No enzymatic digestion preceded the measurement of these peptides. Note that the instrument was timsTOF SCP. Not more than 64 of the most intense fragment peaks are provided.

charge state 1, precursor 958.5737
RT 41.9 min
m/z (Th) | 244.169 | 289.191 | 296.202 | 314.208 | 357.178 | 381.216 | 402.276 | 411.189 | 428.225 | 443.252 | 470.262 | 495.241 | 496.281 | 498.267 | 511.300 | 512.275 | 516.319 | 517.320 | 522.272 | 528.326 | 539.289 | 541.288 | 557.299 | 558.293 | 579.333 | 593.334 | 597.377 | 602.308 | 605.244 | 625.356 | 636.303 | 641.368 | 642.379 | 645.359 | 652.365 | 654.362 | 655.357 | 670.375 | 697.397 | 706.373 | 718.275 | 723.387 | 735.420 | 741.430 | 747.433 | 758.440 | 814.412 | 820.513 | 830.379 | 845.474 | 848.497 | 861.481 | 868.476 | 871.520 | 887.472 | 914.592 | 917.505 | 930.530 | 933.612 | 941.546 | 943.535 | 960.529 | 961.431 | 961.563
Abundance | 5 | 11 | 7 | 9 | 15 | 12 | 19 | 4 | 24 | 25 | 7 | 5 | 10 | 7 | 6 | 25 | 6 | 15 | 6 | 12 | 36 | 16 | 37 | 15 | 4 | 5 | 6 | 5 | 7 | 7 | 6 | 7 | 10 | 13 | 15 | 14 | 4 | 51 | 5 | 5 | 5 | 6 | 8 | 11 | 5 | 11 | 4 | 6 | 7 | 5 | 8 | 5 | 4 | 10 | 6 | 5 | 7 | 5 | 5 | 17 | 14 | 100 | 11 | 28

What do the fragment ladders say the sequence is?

Neutral mass 957.566 Da (precursor m/z 958.5737, 1+).

y ladder as read from the C-terminus, with water plus a proton (19.018) as the base:
y? 289.191: +270.173 = a gap, not read here
y? 402.276: +113.085 = L/I
y? 516.319: +114.043 = N
y? 645.359: +129.040 = E
y? 758.440: +113.081 = L/I
y? 871.520: +113.080 = L/I
From the last y ion to the intact peptide (MH+): 87.05 = S

The b-ion series, read from the N-terminus, with a start of 1.007 (one proton):
b? 314.208: +313.201 = a gap, not read here
b? 443.252: +129.044 = E
b? 557.299: +114.047 = N
b? 670.375: +113.076 = L/I
b? 741.430: +71.055 = A
Difference between MH+ less water and the last b ion: 199.13 = perhaps A + K (order unknown)

Result: SLLENLA[gap 199.13], incomplete where a mass is shown. Any L could be I.

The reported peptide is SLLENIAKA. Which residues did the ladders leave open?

199.13: KA, 199.132 by calculation
The peptide's calculated mass is 957.549 Da.

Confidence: confident
Peak identities: 289.191: y3; 314.208: b3; 357.178: internal-LEN; 402.276: y4; 443.252: b4; 470.262: internal-LLEN; 516.319: y5; 539.289: b5-H2O; 557.299: b5; 558.293: b5 isotope; 642.379: a6; 645.359: y6; 652.365: b6-H2O; 670.375: b6; 723.387: b7-H2O; 741.430: b7; 758.440: y7; 871.520: y8; 941.546: precursor-NH3